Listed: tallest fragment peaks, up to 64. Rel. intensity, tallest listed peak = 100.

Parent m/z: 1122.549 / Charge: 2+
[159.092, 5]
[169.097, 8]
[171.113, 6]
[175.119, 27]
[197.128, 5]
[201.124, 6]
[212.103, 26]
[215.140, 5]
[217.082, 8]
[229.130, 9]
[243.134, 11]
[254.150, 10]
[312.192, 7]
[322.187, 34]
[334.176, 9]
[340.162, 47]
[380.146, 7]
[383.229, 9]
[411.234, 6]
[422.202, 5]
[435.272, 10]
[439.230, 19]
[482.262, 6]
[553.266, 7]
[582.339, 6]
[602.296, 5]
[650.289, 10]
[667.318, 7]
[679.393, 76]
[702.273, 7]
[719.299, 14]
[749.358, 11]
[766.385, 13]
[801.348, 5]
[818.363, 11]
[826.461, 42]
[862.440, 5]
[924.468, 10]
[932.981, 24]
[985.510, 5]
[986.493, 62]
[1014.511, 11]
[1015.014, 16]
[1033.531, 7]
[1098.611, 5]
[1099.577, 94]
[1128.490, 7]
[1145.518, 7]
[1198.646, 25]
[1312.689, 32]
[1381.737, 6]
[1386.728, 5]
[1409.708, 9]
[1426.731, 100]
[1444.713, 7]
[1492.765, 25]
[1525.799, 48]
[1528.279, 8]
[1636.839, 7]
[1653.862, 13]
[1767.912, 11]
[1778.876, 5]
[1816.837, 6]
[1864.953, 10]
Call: TDYPNQVNNVLC(+57.02)FPFIFR
Match probability: 0.99
Also possible: nothing close
Formula: C104H150N26O28S
Calculated monoisotopic mass: 2243.0834 Da
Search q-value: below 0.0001
Precursor neutral mass: 2243.083 Da
Order not fixed by the main ion series: T1-D2
Peak labels: y1 = 175.119; internal PN = 212.103; b2 = 217.082; y2 = 322.187; internal PNQ = 340.162; b3 = 380.146; y3 = 435.272; internal PNQV = 439.230; y4 = 582.339; internal PNQVNN = 667.318; y5 = 679.393; b6-17 = 702.273; b6 = 719.299; b7-17 = 801.348; b7 = 818.363; y6 = 826.461; y15-17^2 = 924.468; y15^2 = 932.981; y7 = 986.493; y16^2 = 1014.511; y16^2 iso1 = 1015.014; y8 = 1099.577; b10-17 = 1128.490; b10 = 1145.518; y9 = 1198.646; y10 = 1312.689; y11-17 = 1409.708; y11 = 1426.731; y12 = 1525.799; y13-17 = 1636.839; y13 = 1653.862; y14 = 1767.912; y15 = 1864.953

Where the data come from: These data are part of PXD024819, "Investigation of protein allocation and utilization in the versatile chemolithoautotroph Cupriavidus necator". The biological material was derived from Cupriavidus necator H16. Experimental condition: strain: H16 (DSM 428); genome: GCA_000009285.2; material: whole cells; setting: chemostat steady state; medium: minimal medium, ammonium limitation (fructose carbon source); dilution rate: 0.25 per hour. Proteins were proteolysed with trypsin. Instrument used: Q Exactive HF. Fragmentation used: HCD.